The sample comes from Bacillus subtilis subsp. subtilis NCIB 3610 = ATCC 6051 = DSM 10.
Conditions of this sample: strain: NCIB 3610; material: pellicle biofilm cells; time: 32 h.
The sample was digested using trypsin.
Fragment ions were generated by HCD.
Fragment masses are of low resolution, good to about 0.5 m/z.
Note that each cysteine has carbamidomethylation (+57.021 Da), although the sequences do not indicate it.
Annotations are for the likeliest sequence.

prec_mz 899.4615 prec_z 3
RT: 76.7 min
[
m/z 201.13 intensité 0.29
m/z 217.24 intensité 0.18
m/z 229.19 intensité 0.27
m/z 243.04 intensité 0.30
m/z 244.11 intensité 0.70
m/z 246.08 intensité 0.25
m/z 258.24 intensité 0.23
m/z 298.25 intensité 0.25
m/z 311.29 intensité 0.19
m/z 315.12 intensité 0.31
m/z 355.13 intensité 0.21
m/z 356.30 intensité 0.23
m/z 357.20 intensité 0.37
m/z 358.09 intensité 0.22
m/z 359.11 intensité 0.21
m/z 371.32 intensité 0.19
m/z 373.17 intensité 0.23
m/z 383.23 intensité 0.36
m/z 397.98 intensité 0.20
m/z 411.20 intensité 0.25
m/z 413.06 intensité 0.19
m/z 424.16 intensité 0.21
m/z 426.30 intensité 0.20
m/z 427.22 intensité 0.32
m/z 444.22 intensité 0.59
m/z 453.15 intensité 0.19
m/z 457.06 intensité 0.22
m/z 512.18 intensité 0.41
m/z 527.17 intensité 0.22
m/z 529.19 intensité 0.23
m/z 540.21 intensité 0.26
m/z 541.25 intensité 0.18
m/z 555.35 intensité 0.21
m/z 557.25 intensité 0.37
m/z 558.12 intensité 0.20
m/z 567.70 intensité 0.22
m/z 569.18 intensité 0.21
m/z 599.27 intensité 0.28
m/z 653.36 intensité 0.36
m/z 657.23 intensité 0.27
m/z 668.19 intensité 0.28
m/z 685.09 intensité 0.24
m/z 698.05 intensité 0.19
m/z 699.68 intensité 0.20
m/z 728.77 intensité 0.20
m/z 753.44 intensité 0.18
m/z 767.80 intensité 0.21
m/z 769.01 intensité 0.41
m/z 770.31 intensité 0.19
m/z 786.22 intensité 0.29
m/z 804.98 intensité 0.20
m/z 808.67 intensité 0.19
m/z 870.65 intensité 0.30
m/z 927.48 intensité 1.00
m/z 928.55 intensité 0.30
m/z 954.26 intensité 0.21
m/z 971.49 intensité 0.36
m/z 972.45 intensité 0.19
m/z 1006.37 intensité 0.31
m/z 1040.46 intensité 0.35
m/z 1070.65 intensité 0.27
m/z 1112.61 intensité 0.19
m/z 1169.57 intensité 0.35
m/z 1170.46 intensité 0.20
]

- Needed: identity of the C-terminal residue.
  K = lysine.

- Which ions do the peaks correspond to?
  {"246.08": "y2 +VK", "383.23": "y3 +H", "512.18": "y4 +E", "599.27": "y5 +S", "927.48": "y9", "1040.46": "y10 +I", "1169.57": "y11 +E", "1006.37": "y19^2+", "1070.65": "y20^2+ +Q", "201.13": "b2 +AE", "315.12": "b3 +N", "444.22": "b4 +E", "557.25": "b5 +L", "540.21": "b5-17", "928.55": "y9 iso1", "1170.46": "y11 iso1"}

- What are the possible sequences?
    AENELQSILDEVSVEIGTAVSEHVK | 0.99

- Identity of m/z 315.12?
  Peak m/z 315.12 -> b3: the first 3 residues (AEN), charge 1+.